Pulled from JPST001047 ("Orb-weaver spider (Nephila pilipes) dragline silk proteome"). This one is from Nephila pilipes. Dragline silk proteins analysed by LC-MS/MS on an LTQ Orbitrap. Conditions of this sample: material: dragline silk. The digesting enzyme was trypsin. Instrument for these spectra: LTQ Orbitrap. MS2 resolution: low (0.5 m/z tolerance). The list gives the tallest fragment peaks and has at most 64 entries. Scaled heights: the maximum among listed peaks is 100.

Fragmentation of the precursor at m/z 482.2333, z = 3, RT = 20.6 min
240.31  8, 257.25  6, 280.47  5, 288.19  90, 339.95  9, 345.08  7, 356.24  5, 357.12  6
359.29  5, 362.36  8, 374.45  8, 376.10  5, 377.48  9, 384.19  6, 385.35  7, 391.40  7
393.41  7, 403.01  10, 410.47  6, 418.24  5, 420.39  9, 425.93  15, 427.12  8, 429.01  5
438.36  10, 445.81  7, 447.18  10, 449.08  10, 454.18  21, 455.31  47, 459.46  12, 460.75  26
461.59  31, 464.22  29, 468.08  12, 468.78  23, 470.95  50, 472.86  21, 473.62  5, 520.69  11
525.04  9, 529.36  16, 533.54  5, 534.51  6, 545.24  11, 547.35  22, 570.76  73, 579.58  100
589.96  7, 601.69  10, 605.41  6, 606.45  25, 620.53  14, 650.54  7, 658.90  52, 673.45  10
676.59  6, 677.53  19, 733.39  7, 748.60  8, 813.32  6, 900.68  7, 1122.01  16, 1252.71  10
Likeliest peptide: no reliable match